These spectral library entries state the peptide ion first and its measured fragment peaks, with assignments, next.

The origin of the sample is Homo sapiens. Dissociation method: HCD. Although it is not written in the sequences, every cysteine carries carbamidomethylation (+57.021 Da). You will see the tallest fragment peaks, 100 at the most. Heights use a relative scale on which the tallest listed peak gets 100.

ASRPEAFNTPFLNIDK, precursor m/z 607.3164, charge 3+
101.071 [11]  102.055 [6][immonium E]  110.072 [9]  114.055 [8]  120.081 [100][immonium F]
127.087 [6]  129.102 [24][y1-H2O]  130.065 [5]  130.086 [19][y1-NH3]  136.076 [23]
143.118 [5]  147.113 [29][y1]  155.082 [11]  159.076 [5][b2]  159.092 [14]
171.076 [6]  171.113 [6][internal-TP-CO]  173.128 [8]  175.119 [7]  183.150 [5]
187.144 [7]  188.103 [5][internal-NT-CO]  199.108 [8][internal-TP]  200.139 [8][internal-LN-CO]  201.123 [5]
211.144 [6]  215.139 [5]  216.098 [10][internal-NT]  217.134 [13][internal-PF-CO]  218.150 [7]
227.103 [12][internal-PE]  228.134 [15][internal-LN]  244.129 [5][y2-H2O]  245.129 [17][internal-PF]  255.148 [12]
262.119 [8][internal-FN]  262.140 [18][y2]  272.175 [27]  283.141 [8]  284.124 [6]
300.170 [5]  315.178 [14][b3]  328.132 [5]  343.197 [5]  358.214 [9][internal-PFL]
366.196 [12]  375.224 [6][y3]  380.192 [5][b7++]  414.234 [9]  414.736 [20][y7-H2O++]
423.740 [40][y7++]  437.216 [7][b8++]  443.246 [5]  448.732 [8]  456.719 [5]
472.256 [22][internal-PFLN]  478.733 [5][b9-H2O++]  487.738 [15][b9++]  489.266 [23][y4]  502.299 [10]
502.781 [8]  513.760 [5]  541.274 [27][b5]  551.309 [8]  557.345 [5]
584.314 [9][a6]  585.340 [7][internal-PFLNI]  601.309 [5][parent-H2O+++]  601.366 [5]  601.647 [9][parent-NH3+++]
602.351 [30][y5]  612.310 [56][b6]  700.366 [10][internal-PFLNID]  730.409 [6]  731.381 [19][a7]
749.421 [32][y6]  756.461 [7]  757.466 [9]  759.379 [54][b7]  764.406 [5]
786.412 [21]  827.462 [5]  828.466 [13][y7-H2O]  829.453 [7][y7-NH3]  845.425 [6][a8]
846.474 [95][y7]  873.423 [67][b8]  885.487 [9]  897.448 [8]  907.499 [5]
913.454 [16]  914.469 [33]  930.451 [6]  946.476 [14][a9]  947.513 [9][y8]
956.458 [6][b9-H2O]  974.469 [15][b9]  1004.555 [17]  1027.555 [9]  1061.559 [5][y9]
Confidence in the match: 0.99

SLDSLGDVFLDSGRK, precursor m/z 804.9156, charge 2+
106.799 [7]  109.227 [6]  120.081 [16][immonium F]  120.464 [7]  129.102 [9][y1-H2O]
130.086 [8][y1-NH3]  147.112 [9][y1]  173.128 [69][a2]  183.114 [9][b2-H2O]  200.140 [12]
201.124 [47][b2]  203.065 [9][internal-DS]  228.134 [10]  247.146 [10]  250.516 [7]
316.150 [43][b3]  355.160 [9]  385.172 [31][b4-H2O]  393.551 [7]  403.184 [12][b4]
447.267 [42][y4]  498.257 [9][b5-H2O]  522.813 [8]  562.292 [30][y5]  647.342 [29][y12++]
675.375 [14][y6]  688.313 [11][b7]  705.353 [9]  730.704 [7]  822.441 [59][y7]
921.516 [31][y8]  930.527 [25]  1036.538 [10][y9]  1037.528 [13]  1093.565 [100][y10]
1150.293 [9]  1207.636 [11]  1408.683 [15][y13]
Confidence in the match: 0.99

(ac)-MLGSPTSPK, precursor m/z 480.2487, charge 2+
120.082 [3]  129.055 [9]  129.103 [3][y1-H2O]  130.088 [1][y1-NH3]  136.076 [2]
145.062 [2][internal-GS]  146.064 [18][a1]  147.113 [4][y1]  156.321 [2]  167.054 [1]
171.102 [9]  171.113 [10][internal-LG]  174.059 [10][b1]  180.461 [2]  189.112 [2]
189.411 [2]  200.140 [3]  201.125 [3]  215.209 [2]  226.155 [2][y2-H2O]
228.438 [2]  239.091 [2]  244.165 [18][y2]  250.987 [2]  258.146 [3][internal-LGS]
265.154 [3][y5++]  268.129 [3]  287.143 [12][b2]  299.664 [26][y6-H2O++]  308.670 [3][y6++]
331.199 [9][y3]  344.164 [8][b3]  384.717 [10][y8-H2O++]  393.721 [4][y8++]  412.185 [4]
435.959 [17]  464.956 [4]  529.299 [36][y5]  536.177 [2]  616.330 [22][y6]
635.285 [3]  655.345 [9][y7-H2O]  673.354 [100][y7]  673.470 [4]  724.312 [3]
734.353 [5]  768.429 [3][y8-H2O]  786.434 [38][y8]  816.670 [3]  899.209 [3]
Confidence in the match: 0.99

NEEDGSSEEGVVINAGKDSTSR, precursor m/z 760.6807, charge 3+
101.071 [31][internal-AG-CO]  102.055 [37][immonium E]  102.734 [3]  104.053 [7]  110.072 [16]
117.103 [5]  129.065 [6][internal-AG]  129.102 [34]  130.086 [5]  136.075 [31]
147.113 [7]  151.488 [3]  157.060 [7]  158.092 [4][y1-NH3]  175.119 [29][y1]
178.053 [3]  181.060 [15]  181.096 [6]  185.056 [8]  186.123 [4][internal-GK]
196.453 [3]  199.055 [5]  199.070 [35][internal-SE-H2O]  204.133 [4]  211.108 [4]
214.082 [4]  216.097 [89][a2]  217.082 [15][internal-SE]  226.082 [43][b2-H2O]  227.066 [19][b2-NH3]
228.135 [4][internal-IN]  229.117 [4]  241.082 [5]  244.092 [100][b2]  244.117 [5]
249.159 [5]  252.110 [4]  262.152 [5][y2]  286.103 [4]  299.062 [15]
300.061 [4]  301.059 [7]  338.097 [5]  346.124 [6][internal-SEE]  356.110 [13][b3-NH3]
373.134 [34][b3]  384.104 [4]  400.255 [6]  417.041 [4]  431.085 [4]
440.140 [6]  450.231 [20][y4]  468.229 [17][y9++]  485.203 [4]  524.769 [15][y10++]
527.741 [4]  565.257 [14][y5]  568.251 [5]  574.307 [26][y11++]  586.805 [6]
602.293 [17]  623.843 [7][y12++]  631.335 [18]  652.354 [38][y13++]  672.314 [4]
693.364 [5]  716.868 [21][y14++]  717.377 [27]  725.996 [5]  727.870 [34]
742.364 [59]  743.358 [24]  750.372 [27][y7]  751.848 [4]  781.394 [20][y15++]
783.386 [5]  821.410 [21][y8]  824.910 [31][y16++]  868.415 [19][y17++]  868.931 [7]
872.353 [5]  888.415 [14][y18-NH3++]  896.937 [42][y18++]  918.422 [6][y9-NH3]  935.449 [67][y9]
945.435 [6][y19-H2O++]  954.450 [45][y19++]  964.425 [4]  967.739 [4]  1009.959 [19]
1018.971 [37][y20++]  1048.534 [49][y10]  1049.551 [25]  1088.473 [13]  1147.607 [57][y11]
1246.655 [5]  1303.685 [22][y13]  1304.713 [11]  1432.720 [8][y14]
Confidence in the match: 0.99

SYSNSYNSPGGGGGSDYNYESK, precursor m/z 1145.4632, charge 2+
120.718 [4]  129.103 [4][y1-H2O]  136.076 [15][immonium Y]  138.055 [7]  179.316 [4]
202.083 [16][internal-SN]  223.108 [35][a2]  234.146 [31][y2]  234.167 [4]  251.103 [18][b2]
271.103 [5][internal-SNS-H2O]  278.114 [7][internal-YN]  289.114 [7][internal-SNS]  308.952 [4]  320.126 [4][b3-H2O]
338.135 [6][b3]  345.177 [7][y3-H2O]  363.188 [9][y3]  365.145 [8][internal-YSN]  389.145 [5][internal-NYE-H2O]
407.159 [5][internal-NYE]  434.168 [9][b4-H2O]  452.176 [8][b4]  521.200 [7][b5-H2O]  526.251 [8][y4]
539.214 [13][b5]  640.293 [15][y5]  653.259 [5]  657.255 [5]  684.260 [5][b6-H2O]
694.289 [8][y14++]  738.307 [6]  799.289 [6][b7-NH3]  803.352 [24][y6]  869.312 [7]
887.316 [6]  903.348 [9][b8]  1119.467 [15][y10]  1120.427 [6]  1127.966 [5]
1177.495 [5]  1233.497 [13][y12]  1290.510 [14][y13]  1387.573 [100][y14]  1474.600 [24][y15]
1570.662 [5][y16-H2O]  1588.639 [21][y16]  1863.360 [5]
Confidence in the match: 0.99

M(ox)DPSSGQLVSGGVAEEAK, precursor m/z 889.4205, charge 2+
129.775 [5]  135.877 [5]  147.113 [6][y1]  228.536 [6]  229.561 [7]
257.039 [6]  294.952 [16]  346.367 [8]  347.195 [6][y3]  355.068 [7]
360.133 [6]  447.150 [7][b4]  476.238 [15][y4]  547.269 [16][y5]  570.297 [8]
758.384 [27][y16++]  760.387 [30][y8]  832.361 [15][b8]  847.417 [100][y9]  932.407 [9]
946.492 [35][y10]  1059.579 [30][y11]  1244.673 [11]
Confidence in the match: 0.99